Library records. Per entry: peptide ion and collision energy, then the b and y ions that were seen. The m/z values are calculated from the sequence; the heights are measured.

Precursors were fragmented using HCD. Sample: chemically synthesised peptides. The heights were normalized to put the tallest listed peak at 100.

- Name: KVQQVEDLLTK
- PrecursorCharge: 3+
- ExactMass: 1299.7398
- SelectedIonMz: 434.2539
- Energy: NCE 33
       MZ        RA     label
-----------------------------
 248.1605       100        y2
 147.1128        66        y1
 718.3981        56        y6
 589.3555        55        y5
 361.2445        45        y3
 484.2878        45        b4
 356.2292        32        b3
 474.3286        22        y4
 583.3562        19        b5
 228.1707        12        b2
 817.4666         6        y7
 827.4258         6        b7
 242.6475         4      b4^2
 178.6183         3      b3^2
 409.2369         3      y7^2
END

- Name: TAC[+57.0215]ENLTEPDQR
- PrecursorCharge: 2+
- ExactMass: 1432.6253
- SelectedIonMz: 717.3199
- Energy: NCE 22
       MZ        RA     label
-----------------------------
 515.2573       100        y4
 745.3475        59        y6
 631.2775        47     y10^2
 644.2998        31        y5
 919.3826        21        b8
 689.2923        20        b6
 303.1775        15        y2
 972.4745        15        y8
 858.4316        13        y7
1101.5171        11        y9
 462.1653         8        b4
 790.3400         8        b7
 333.1227         7        b3
 576.2083         7        b5
 173.0921         5        b2
1261.5477         5       y10
 175.1190         4        y1
 666.7961         3     y11^2
1131.4623         2       b10
 418.2045         1        y3
END

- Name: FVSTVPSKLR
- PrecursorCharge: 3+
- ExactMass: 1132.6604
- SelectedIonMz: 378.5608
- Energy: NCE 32
       MZ        RA     label
-----------------------------
 600.3828       100        y5
 300.6950        24      y5^2
 503.3300        17        y4
 175.1190        15        y1
 699.4512        10        y6
 247.1441         4        b2
 288.2030         4        y2
 887.5309         4        y8
 416.2980         3        y3
 800.4988         3        y7
 350.2292         2      y6^2
 444.2691         1      y8^2
END

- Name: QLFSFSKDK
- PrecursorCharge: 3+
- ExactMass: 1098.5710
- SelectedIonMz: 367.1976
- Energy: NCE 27
       MZ        RA     label
-----------------------------
 477.2667       100        y4
 711.3672        56        y6
 624.3351        51        y5
 356.1872        50      y6^2
 429.7214        45      y7^2
 262.1397        33        y2
 312.6712        20      y5^2
 390.2347        18        y3
 476.2504        15        b4
 147.1128        13        y1
 239.1370        11      y4^2
 858.4356         4        y7
 242.1499         3        b2
 486.2635         2      y8^2
 195.6210         1      y3^2
 389.2183         1        b3
END

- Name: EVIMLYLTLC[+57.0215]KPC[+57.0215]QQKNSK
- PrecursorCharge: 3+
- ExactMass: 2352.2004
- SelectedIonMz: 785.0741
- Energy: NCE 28
       MZ        RA     label
-----------------------------
 884.4476       100     y14^2
 940.9897        64     y15^2
1006.5099        64     y16^2
 802.9160        56     y13^2
1063.0520        55     y17^2
 746.3740        51     y12^2
 989.4833        38        y8
 229.1183        35        b2
 342.2024        27        b3
 695.8501        16     y11^2
 639.3081        15     y10^2
 473.2428        11        b4
 147.1128         9        y1
 875.4404         9     b14^2
 495.2453         7      y8^2
1117.5782         7        y9
1277.6089         7       y10
 348.1878         5        y3
 559.2928         5      y9^2
 892.4305         5        y7
1112.5862         5     y18^2
 586.3269         4        b5
 604.3413         4        y5
END

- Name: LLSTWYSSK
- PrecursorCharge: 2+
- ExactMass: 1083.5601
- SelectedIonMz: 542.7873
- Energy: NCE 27
       MZ        RA     label
-----------------------------
 858.3992       100        y7
 227.1754        25        b2
 971.4833        14        y8
 771.3672        10        y6
 670.3195         9        y5
 484.2402         6        y4
 321.1768         5        y3
 234.1448         2        y2
 314.2074         2        b3
END